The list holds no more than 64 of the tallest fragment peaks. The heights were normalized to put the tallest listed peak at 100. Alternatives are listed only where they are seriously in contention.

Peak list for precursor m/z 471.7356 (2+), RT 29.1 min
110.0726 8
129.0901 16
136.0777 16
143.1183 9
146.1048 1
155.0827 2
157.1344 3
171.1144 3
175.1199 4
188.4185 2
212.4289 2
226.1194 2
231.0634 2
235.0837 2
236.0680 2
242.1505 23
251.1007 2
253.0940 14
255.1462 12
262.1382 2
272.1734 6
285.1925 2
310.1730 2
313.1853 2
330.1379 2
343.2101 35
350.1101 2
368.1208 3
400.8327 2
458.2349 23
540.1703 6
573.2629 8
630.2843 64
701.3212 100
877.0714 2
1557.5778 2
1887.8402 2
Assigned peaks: y1+ +R (175.1199) | y2+ +P (272.1734) | y3+ +A (343.2101) | y4+ +D (458.2349) | y5+ +D (573.2629) | y6+ +G (630.2843) | y7+ +A (701.3212) | b3+ +AGI (242.1505) | b4+ +A (313.1853) | y2-NH3+ (255.1462) | a4+ (285.1925) | int GI-CO (143.1183) | int GI (171.1144) | int DD (231.0634)
Best hit: AGIAGDDAPR
Confidence in the match: secure, 99%
Modifications: none | Elemental formula: C38H63N13O15 | Calculated mass: 941.4567 Da | Error: -0.0 ppm | Cleavages seen: 7 of 9 | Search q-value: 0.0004 | Measured neutral mass: 941.457 Da

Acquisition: The sample was taken from Paramecium tetraurelia. Proteolysis was carried out with trypsin. The data come from Q Exactive.